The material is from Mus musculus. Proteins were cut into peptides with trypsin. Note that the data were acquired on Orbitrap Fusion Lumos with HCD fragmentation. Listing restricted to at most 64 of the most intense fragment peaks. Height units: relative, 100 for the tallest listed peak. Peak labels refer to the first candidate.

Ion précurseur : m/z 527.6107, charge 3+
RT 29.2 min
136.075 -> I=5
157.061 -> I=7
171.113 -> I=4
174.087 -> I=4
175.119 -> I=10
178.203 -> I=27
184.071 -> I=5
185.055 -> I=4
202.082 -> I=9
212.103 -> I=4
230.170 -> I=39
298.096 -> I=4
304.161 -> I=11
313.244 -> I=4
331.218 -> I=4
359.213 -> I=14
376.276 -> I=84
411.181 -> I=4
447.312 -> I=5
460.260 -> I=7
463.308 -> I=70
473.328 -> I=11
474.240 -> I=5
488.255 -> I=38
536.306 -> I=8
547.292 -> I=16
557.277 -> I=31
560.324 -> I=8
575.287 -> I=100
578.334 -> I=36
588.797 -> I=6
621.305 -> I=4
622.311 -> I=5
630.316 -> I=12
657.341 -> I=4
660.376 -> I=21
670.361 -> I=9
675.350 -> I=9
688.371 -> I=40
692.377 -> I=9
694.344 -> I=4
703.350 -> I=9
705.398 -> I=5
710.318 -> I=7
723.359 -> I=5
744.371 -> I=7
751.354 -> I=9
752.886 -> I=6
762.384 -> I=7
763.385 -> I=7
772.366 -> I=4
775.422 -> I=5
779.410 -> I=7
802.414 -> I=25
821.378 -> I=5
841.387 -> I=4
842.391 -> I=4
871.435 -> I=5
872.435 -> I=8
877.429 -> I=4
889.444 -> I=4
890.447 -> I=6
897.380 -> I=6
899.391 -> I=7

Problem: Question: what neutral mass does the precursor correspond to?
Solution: Multiplying (m/z − 1.00728) by 3 gives a neutral mass of 1579.810 Da.

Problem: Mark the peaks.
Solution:
174.087 → NS-CO internal
184.071 → NS-H2O internal
202.082 → NS internal
230.170 → intact tag
331.218 → a(1)
359.213 → b(1)
376.276 → y(1)
460.260 → a(2)
463.308 → y(2)
488.255 → b(2)
547.292 → y(8)^2
557.277 → b(3)-H2O
560.324 → y(3)-H2O
575.287 → b(3)
578.334 → y(3)
660.376 → a(4)
670.361 → b(4)-H2O
675.350 → y(4)-NH3
688.371 → b(4)
692.377 → y(4)
762.384 → y(5)-NH3
779.410 → y(5)
802.414 → b(5)
871.435 → b(6)-H2O
889.444 → b(6)

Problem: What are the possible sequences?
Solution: (+229.16)-EESLNSNDSK(+229.16)
Conf.: 0.99

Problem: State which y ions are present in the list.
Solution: y1, y2, y3, y4, y5 and y8.